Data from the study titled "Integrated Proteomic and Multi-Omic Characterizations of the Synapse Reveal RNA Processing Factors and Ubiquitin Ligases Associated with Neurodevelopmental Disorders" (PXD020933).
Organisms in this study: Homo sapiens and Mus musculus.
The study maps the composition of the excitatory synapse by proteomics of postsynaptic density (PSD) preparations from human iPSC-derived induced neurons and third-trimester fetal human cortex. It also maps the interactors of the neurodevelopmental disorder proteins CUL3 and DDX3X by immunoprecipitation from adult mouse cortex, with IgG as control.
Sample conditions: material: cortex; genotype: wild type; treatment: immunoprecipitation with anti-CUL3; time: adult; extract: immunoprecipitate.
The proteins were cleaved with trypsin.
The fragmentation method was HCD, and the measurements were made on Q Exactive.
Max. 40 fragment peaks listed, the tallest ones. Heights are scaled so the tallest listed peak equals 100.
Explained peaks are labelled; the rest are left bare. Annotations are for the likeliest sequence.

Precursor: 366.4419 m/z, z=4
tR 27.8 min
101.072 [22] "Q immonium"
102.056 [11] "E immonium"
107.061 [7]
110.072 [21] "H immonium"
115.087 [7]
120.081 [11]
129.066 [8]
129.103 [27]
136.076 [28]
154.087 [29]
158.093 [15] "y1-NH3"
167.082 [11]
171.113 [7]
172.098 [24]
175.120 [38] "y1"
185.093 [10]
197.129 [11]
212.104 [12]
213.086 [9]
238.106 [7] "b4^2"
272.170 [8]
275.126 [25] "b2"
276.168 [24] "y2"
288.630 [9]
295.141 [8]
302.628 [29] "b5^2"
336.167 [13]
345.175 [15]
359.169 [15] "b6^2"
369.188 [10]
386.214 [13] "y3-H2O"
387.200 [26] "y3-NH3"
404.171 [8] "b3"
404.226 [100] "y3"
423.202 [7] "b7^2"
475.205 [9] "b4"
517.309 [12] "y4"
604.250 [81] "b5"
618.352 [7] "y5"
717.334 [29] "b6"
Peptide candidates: {"HHEAEIQTLQTR": 0.99}
PTMs: none; Calculated mass: 1461.7324 Da; Error: +4.1 ppm; Matched intensity: 66%; Bonds covered: 10 of 11; Observed mass: 1461.738 Da